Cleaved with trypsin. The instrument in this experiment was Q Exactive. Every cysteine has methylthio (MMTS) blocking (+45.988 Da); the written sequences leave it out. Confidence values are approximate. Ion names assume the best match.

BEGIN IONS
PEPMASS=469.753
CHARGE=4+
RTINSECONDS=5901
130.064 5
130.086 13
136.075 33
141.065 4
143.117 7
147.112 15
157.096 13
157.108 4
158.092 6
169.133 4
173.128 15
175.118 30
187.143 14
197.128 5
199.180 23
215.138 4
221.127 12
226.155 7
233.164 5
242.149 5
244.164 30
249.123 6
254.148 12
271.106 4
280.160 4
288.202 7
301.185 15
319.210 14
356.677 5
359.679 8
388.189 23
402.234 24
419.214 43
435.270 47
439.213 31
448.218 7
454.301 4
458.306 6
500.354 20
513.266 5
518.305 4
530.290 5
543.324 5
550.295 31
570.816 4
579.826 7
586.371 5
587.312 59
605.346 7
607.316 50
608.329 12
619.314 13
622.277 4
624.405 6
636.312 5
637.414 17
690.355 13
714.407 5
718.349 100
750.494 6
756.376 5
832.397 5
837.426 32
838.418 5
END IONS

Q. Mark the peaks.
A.
147.112 y1
244.164 y2
301.185 y3
402.234 y4
530.290 y5
587.312 y6
718.349 y7
359.679 y7++
388.189 y8++
832.397 y9
579.826 b11++
130.086 y1-NH3
226.155 y2-H2O
513.266 y5-NH3
570.816 b11-H2O++

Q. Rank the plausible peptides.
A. RPFKAPSLFGGMGQTGPK
Estimated confidence: 0.99
Could also be: none close

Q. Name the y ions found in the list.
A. y1, y2, y3, y4, y5, y6, y7, y8 and y9.

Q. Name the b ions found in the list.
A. b11.